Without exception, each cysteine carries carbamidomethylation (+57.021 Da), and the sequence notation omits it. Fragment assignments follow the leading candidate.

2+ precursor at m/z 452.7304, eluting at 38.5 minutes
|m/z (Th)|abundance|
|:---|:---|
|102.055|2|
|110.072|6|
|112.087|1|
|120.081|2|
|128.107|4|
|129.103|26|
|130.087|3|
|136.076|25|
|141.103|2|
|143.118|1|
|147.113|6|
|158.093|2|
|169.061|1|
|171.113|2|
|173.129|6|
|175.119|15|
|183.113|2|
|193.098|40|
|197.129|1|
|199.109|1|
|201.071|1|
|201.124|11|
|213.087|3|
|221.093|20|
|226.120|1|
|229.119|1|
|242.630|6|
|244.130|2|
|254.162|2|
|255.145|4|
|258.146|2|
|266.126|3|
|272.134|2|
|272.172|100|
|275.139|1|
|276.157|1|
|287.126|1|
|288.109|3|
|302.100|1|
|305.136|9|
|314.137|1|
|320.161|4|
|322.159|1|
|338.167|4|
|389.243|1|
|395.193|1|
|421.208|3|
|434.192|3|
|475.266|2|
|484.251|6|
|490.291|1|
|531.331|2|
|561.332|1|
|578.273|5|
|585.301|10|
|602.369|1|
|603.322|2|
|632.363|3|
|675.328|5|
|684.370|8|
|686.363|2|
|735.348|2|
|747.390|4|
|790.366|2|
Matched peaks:
y2	272.172
a2	193.098
imm. Y	136.076
b2	221.093
y1	175.119
internal VT	201.124
y5	585.301
y6	684.370
y4	484.251
y4^2	242.630
internal VT-CO	173.129
b3	320.161
y2-NH3	255.145
internal PD	213.087
b4	421.208
y1-NH3	158.093
internal TP-CO	171.113
internal VT-H2O	183.113
y2-H2O	254.162
internal TP	199.109
imm. R-NH3	112.087
internal TPD	314.137
Candidates, best first:
- GYVTPDPR (98%)
Elemental formula: C40H61N11O13
Error: +1.3 ppm
Precursor neutral mass: 903.446 Da
Residues the ladder does not order: G1-Y2, P5-D6

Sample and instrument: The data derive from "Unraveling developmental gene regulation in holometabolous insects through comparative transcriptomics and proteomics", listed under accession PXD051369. Source species: Bombyx mori. Experimental condition: material: whole animal; time: pupa, day 3 post-pupation; stage: pupa. Proteins were subjected to digestion with trypsin. How were the spectra acquired? On Orbitrap Exploris 480, using HCD.